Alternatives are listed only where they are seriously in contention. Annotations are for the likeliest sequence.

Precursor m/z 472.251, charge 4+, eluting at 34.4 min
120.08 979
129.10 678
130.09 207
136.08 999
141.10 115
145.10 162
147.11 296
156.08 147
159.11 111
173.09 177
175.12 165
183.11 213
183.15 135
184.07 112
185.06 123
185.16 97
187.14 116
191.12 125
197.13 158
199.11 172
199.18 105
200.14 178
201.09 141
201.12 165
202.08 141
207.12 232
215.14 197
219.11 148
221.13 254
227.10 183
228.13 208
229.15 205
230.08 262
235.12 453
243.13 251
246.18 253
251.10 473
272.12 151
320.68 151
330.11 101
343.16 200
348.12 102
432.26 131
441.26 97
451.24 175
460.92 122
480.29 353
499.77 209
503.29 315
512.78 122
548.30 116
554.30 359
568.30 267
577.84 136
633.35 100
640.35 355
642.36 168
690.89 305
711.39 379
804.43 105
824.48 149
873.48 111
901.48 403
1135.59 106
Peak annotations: 147.11 is y1 +K, 246.18 is y2 +V, 480.29 is y4 +PH, 577.84 is y9++, 642.36 is y10++ +E, 690.89 is y11++ +P, 460.92 is y11+++, 228.13 is b2 +IN, 343.16 is b3 +D, 129.10 is y1-H2O, 130.09 is y1-NH3, 229.15 is y2-NH3, 633.35 is y10-H2O++, 200.14 is a2, 136.08 is imm(Y)
Interpretation: INDYPEYERLLPHVK
ID confidence: 99%
Calculated monoisotopic mass: 1884.9734 Da
Cleavages seen: 8 of 14
Precursor neutral mass: 1884.975 Da

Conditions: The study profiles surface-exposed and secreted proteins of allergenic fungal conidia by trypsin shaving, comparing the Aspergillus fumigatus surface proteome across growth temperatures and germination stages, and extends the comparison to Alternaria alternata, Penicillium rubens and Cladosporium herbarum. Digestion: trypsin. Instrument used: Q Exactive.